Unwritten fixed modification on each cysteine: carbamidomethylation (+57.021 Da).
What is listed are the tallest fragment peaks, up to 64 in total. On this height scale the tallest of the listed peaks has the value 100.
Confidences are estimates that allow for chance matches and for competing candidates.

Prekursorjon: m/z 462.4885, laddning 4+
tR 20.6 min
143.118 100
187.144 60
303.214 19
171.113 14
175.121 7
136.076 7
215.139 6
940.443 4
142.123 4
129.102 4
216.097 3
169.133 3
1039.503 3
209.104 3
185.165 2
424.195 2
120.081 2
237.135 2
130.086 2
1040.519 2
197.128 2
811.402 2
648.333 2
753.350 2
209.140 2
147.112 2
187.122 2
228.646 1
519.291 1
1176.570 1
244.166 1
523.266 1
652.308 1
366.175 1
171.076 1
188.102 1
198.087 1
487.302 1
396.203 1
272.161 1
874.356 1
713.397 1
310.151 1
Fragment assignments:
a2: 143.118
int(IT-28): 187.144
y2: 303.214
b2: 171.113
y1: 175.121
imm Y: 136.076
int(IT): 215.139
y7: 940.443
int(NT): 216.097
y8: 1039.503
int(AH): 209.104
int(NTAH): 424.195
int(HV): 237.135
int(IT-18): 197.128
y6: 811.402
y5: 648.333
int(HV-28): 209.140
y4: 519.291
y9: 1176.570
a3: 244.166
int(NT-28): 188.102
int(NT-18): 198.087
b8-17^2: 396.203
b3: 272.161
int(TAH): 310.151
Putative peptide: GITINTAHVEYETDKR (99%)
Modifications: none
Calculated mass: 1845.9221 Da
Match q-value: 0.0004
Observed mass: 1845.925 Da
Residues whose order the peaks leave open: G1-I2, I4-A7, T13-D14

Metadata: Digest: trypsin. MS/MS on Q Exactive HF, fragmentation by HCD.